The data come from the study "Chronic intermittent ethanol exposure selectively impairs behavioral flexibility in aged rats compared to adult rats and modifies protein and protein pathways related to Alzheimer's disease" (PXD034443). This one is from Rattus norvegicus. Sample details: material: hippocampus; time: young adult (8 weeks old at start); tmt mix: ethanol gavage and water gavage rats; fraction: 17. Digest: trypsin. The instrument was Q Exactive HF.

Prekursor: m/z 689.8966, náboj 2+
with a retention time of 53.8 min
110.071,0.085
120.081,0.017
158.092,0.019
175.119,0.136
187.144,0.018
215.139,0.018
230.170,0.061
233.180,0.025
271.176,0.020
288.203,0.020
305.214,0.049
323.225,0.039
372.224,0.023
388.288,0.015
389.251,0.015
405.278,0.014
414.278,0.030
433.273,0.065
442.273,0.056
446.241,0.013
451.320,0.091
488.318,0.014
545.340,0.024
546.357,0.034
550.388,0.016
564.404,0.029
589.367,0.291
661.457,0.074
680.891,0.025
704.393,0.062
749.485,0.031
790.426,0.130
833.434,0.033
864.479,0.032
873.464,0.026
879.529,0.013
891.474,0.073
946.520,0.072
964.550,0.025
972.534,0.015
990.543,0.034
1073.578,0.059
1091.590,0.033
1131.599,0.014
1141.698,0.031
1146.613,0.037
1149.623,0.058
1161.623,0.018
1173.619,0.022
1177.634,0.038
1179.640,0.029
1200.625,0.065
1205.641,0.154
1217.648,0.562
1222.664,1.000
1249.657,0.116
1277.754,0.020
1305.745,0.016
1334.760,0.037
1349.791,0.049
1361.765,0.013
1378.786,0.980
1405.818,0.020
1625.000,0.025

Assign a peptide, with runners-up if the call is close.
(tmtpro)-QLEDTVTLR
Confidence: 99%

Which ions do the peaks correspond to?
175.119 (y1) | 288.203 (y2) | 389.251 (y3) | 488.318 (y4) | 589.367 (y5) | 704.393 (y6) | 833.434 (y7) | 946.520 (y8) | 433.273 (b1) | 546.357 (b2) | 790.426 (b4) | 891.474 (b5) | 990.543 (b6) | 1091.590 (b7) | 158.092 (y1-NH3) | 271.176 (y2-NH3) | 372.224 (y3-NH3) | 873.464 (b5-H2O) | 972.534 (b6-H2O) | 1073.578 (b7-H2O) | 405.278 (a1) | 680.891 (p-H2O++) | 1378.786 (p) | 305.214 (whole tag)

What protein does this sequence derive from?
Serine/threonine-protein kinase MRCK beta (Cdc42bpb, Q7TT49), residues 510 to 518.

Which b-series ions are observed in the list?
b1, b2, b4, b5, b6 and b7.

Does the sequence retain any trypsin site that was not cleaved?
The peptide contains none.

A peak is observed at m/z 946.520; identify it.
You are looking at y8 at m/z 946.520, which corresponds to the last 8 residues (LEDTVTLR), charge 1+.